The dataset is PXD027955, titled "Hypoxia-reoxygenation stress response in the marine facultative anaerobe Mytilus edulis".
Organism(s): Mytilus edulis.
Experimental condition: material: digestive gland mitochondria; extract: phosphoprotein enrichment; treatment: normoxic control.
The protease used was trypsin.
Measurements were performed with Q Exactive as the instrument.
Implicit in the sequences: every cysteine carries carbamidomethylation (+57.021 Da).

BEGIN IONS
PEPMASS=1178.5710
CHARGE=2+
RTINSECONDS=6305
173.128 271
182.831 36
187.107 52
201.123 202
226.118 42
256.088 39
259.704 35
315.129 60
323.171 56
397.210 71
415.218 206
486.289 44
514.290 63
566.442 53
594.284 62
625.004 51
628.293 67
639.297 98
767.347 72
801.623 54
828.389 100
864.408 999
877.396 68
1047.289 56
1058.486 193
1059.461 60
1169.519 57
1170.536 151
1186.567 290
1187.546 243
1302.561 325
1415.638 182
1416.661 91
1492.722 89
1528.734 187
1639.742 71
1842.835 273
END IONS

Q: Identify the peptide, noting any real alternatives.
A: TVVDVGQELIDEGHPQSEEFK (99%)

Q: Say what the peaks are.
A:
mz,ion
639.297,y5
767.347,y6 +Q
864.408,y7 +P
1058.486,y9 +GH
1187.546,y10 +E
1302.561,y11 +D
1415.638,y12 +I
1528.734,y13 +L
1842.835,y16 +GQE
201.123,b2 +TV
415.218,b4 +VD
514.290,b5 +V
1492.722,b14
1169.519,y10-H2O
1639.742,y14-H2O
397.210,b4-H2O
173.128,a2
486.289,a5
226.118,int(PQ)
315.129,int(GQE)

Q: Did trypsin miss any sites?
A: Zero.